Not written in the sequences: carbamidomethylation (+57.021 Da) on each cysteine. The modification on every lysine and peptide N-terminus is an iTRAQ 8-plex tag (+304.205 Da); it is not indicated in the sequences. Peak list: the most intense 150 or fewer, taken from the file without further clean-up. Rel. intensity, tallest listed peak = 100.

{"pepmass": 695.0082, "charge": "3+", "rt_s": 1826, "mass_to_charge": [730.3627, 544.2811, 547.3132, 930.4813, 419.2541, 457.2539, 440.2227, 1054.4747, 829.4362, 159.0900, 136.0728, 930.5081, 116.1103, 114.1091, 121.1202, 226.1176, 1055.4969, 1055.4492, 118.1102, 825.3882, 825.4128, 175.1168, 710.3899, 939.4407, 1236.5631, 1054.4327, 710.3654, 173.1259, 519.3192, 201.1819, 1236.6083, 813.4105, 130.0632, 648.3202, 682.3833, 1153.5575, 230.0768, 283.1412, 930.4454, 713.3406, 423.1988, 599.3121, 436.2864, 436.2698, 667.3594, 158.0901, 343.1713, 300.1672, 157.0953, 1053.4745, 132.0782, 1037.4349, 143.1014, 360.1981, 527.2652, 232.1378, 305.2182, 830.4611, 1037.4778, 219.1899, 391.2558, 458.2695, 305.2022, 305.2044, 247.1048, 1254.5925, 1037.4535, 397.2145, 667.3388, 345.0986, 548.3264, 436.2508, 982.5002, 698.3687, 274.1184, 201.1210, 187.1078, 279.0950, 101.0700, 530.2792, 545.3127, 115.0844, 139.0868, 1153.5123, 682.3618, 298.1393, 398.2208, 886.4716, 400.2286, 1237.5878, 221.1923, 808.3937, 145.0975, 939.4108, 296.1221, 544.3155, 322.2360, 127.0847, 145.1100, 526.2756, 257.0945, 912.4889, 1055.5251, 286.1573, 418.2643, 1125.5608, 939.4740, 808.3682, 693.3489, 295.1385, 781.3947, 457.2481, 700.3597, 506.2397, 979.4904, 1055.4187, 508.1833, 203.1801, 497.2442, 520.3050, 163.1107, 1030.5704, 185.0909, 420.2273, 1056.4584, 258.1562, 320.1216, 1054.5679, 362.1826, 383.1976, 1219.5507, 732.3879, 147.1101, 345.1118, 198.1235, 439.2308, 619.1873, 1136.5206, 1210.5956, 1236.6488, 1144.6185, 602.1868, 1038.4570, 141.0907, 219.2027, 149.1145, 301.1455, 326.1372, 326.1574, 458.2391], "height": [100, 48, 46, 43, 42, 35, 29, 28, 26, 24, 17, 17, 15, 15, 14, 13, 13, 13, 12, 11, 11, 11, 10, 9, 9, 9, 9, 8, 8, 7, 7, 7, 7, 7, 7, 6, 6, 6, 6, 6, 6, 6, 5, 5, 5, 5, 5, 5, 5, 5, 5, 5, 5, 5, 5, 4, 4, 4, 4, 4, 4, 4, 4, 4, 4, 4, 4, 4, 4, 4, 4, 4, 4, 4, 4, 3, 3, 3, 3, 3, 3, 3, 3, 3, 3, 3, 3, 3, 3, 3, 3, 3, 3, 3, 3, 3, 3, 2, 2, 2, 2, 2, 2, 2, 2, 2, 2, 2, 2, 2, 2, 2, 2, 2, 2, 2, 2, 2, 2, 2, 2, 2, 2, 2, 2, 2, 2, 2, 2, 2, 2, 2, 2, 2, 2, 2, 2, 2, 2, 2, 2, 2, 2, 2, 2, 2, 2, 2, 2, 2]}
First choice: NQYDNDVTVWSPQGR
Posterior probability: 99%
Competing matches: none found
Mods: only the fixed ones
Molecular formula: C83[13C]7H135N26[15N]O30
Calculated mass: 2082.0073 Da
Error: -2.2 ppm
Intensity explained: 64%
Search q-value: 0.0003
Protein: Proteasome subunit alpha type-1 (PSMA1, A0ABI7YPY2)
Protein positions: 60-74
Neutral mass: 2082.003 Da
Residues whose order the peaks leave open: none
Fragment matches: y1 = 175.1168, y2 = 232.1378, y3 = 360.1981, y4 = 457.2539, y5 = 544.2811, y6 = 730.3627, y7 = 829.4362, y8 = 930.4813, b1 = 419.2541, b2 = 547.3132, b3 = 710.3654, b4 = 825.4128, b5 = 939.4407, b6 = 1054.4747, b7 = 1153.5575, b8 = 1254.5925, y1-NH3 = 158.0901, y3-NH3 = 343.1713, y4-NH3 = 440.2227, y5-H2O = 526.2756, y5-NH3 = 527.2652, y6-NH3 = 713.3406, b2-NH3 = 530.2792, b3-NH3 = 693.3489, b4-NH3 = 808.3937, b6-NH3 = 1037.4535, b7-NH3 = 1136.5206, b8-H2O = 1236.5631, b8-NH3 = 1237.5878, a1 = 391.2558, a2 = 519.3192, a3 = 682.3833, int. SP-CO = 157.0953, int. SP = 185.0909, int. PQ-CO = 198.1235, int. VT = 201.1210, int. PQ = 226.1176, int. DN = 230.0768, int. WS = 274.1184, int. YD = 279.0950, int. PQG = 283.1412, int. VW = 286.1573, immonium Q = 101.0700, immonium Y = 136.0728, immonium W = 159.0900, reporter = 114.1091, reporter = 116.1103, reporter = 118.1102, reporter = 121.1202, b6-NH3 isotope = 1038.4570

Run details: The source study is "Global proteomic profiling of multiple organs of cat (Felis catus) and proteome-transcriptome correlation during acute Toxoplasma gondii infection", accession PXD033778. Species: Felis catus. The sample: time: 7 days post-infection. Proteins were proteolysed with trypsin. The instrument was TripleTOF 5600.